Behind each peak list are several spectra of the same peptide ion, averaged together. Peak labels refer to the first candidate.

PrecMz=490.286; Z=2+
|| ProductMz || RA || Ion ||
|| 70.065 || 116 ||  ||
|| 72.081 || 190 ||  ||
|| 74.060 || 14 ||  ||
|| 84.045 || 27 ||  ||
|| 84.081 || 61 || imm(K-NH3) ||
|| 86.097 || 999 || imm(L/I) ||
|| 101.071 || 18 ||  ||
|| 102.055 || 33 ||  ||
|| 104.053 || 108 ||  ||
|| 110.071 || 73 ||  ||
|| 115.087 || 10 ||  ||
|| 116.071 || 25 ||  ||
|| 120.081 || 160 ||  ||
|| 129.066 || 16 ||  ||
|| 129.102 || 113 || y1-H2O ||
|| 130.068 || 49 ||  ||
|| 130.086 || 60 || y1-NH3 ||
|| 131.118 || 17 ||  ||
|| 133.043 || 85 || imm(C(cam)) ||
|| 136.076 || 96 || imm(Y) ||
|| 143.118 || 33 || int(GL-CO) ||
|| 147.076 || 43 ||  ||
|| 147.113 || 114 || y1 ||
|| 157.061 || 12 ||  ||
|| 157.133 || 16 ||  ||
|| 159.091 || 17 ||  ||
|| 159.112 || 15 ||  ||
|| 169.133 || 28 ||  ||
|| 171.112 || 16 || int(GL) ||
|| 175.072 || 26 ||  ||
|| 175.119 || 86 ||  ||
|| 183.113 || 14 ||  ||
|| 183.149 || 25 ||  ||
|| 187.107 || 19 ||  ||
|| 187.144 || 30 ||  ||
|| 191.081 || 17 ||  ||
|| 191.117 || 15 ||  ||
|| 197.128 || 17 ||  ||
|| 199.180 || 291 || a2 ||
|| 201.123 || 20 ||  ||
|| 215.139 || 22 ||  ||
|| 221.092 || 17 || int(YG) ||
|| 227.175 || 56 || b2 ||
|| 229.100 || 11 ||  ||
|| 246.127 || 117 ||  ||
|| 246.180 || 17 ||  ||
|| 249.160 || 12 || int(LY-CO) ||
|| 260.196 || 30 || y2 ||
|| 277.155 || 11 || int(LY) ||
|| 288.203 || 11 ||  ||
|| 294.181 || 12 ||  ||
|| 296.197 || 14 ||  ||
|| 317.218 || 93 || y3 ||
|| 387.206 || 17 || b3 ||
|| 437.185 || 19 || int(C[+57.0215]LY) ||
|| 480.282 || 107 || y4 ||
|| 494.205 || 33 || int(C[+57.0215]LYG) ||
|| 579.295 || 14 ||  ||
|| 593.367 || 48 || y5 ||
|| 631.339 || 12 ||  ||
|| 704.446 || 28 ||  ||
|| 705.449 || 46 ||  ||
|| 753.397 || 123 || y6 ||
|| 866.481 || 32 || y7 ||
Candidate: LLC[+57.0215]LYGLK - 99%
PTMs: carbamidomethylation on C3 | Share of listed intensity explained: 61% | Protein: Hydroxylamine reductase (hcp, P75825) | Organism: Escherichia coli | Order not fixed by the main ion series: none

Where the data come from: This sample is of Escherichia coli origin. Tandem mass spectra were obtained by HCD.